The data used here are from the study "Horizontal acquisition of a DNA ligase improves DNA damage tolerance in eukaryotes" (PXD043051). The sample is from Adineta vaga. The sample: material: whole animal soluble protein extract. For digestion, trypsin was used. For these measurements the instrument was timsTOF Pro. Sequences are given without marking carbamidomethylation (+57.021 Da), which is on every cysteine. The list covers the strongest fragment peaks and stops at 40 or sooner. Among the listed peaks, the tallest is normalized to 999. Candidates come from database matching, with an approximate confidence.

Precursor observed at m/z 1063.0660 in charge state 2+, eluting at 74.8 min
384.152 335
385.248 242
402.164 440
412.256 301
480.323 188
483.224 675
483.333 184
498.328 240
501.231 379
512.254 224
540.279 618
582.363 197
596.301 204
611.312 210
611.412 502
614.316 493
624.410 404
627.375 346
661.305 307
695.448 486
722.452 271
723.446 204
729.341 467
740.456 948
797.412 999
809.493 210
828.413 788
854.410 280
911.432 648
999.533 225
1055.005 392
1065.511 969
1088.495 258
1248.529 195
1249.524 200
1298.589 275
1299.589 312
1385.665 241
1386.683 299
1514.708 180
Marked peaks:
- 797.412: y7
- 1385.665: y12
- 1514.708: y13
- 385.248: b4
- 498.328: b5
- 611.412: b6
- 740.456: b7
- 480.323: b5-H2O
- 722.452: b7-H2O
Peptide: GTIILLEPVNYDPPDNQVK
Match probability: 90%
PTMs: none | Share of listed intensity explained: 25% | Bond coverage: 5 of 18 | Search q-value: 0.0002 | Precursor neutral mass: 2124.117 Da | Residues whose order the peaks leave open: G1-I4, P8-D12, P13-K19